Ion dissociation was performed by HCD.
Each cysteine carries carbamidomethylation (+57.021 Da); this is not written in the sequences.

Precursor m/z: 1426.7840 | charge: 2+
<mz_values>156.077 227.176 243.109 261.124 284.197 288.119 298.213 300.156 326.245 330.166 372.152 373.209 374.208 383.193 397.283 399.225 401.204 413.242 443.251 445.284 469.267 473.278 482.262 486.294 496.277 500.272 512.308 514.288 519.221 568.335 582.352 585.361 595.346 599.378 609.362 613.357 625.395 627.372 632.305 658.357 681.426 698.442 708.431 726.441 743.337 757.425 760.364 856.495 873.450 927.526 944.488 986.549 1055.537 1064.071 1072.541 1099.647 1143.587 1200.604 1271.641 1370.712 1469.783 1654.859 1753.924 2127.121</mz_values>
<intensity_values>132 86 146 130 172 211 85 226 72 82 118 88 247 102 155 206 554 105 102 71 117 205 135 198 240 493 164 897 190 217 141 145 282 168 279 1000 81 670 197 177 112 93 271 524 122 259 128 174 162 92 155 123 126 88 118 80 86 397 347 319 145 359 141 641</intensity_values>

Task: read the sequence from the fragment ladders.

The precursor ion at m/z 1426.7840 carries charge 2+, so its neutral mass is 2851.553 Da.

We read the y series from the C-terminus, starting from water plus a proton (19.018):
y1 156.077: +137.059 = H
y2 243.109: +87.032 = S
y3 372.152: +129.043 = E
y4 519.221: +147.069 = F
y5 632.305: +113.084 = L/I
y6 760.364: +128.059 = Q
y7 873.450: +113.086 = L/I
y8 944.488: +71.038 = A
y9 1072.541: +128.053 = Q
y10 1143.587: +71.046 = A
y11 1200.604: +57.017 = G
y12 1271.641: +71.037 = A
y13 1370.712: +99.071 = V
y14 1469.783: +99.071 = V
y16 1654.859: +185.076 = possibly A + N, or G + Q (order not shown)
y17 1753.924: +99.065 = V
y ion 2127.121: +373.197 = an unassigned stretch
Last y ion to MH+: 725.44 = an unassigned stretch

b ions, from the N-terminus, starting at a proton (1.007):
b2 227.176: +226.169 = maybe L/I + L/I
b4 443.251: +216.075 = possibly D + T, or E + S (order not shown)
b5 514.288: +71.037 = A
b6 627.372: +113.084 = L/I
b7 726.441: +99.069 = V
b9 986.549: +260.108 = possibly L/I + M(+15.99), or P + Y (order not shown)
b10 1099.647: +113.098 = L/I

Reading, N- to C-terminus: (226.169 Da)(216.075 Da)ALV(260.108 Da)LV(185.076 Da)VVAGAQALQLFESH (unresolved stretches are given as masses). L = Leu or Ile.

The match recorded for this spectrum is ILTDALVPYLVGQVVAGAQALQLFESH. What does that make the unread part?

IL accounts for the 226.169 gap (calc. 226.168).
TD accounts for the 216.075 gap (calc. 216.075).
PY accounts for the 260.108 gap (calc. 260.116).
GQ accounts for the 185.076 gap (calc. 185.080).
Calculated mass 2851.548 Da; observed 2851.553 Da.

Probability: 99%
Explained peaks:
156.077  y1
227.176  b2
243.109  y2
261.124  int. PY
284.197  int. ALV
288.119  int. TDA
300.156  int. DAL
330.166  int. LTD
372.152  y3
374.208  int. PYL
399.225  int. DALV
401.204  int. LTDA
443.251  b4
473.278  int. LVPY
486.294  a5
496.277  b5-H2O
514.288  b5
519.221  y4
599.378  a6
609.362  b6-H2O
627.372  b6
632.305  y5
658.357  int. PYLVGQ
698.442  a7
708.431  b7-H2O
726.441  b7
743.337  y6-NH3
760.364  y6
873.450  y7
944.488  y8
986.549  b9
1064.071  y20++
1072.541  y9
1099.647  b10
1143.587  y10
1200.604  y11
1271.641  y12
1370.712  y13
1469.783  y14
1654.859  y16
1753.924  y17
2127.121  y20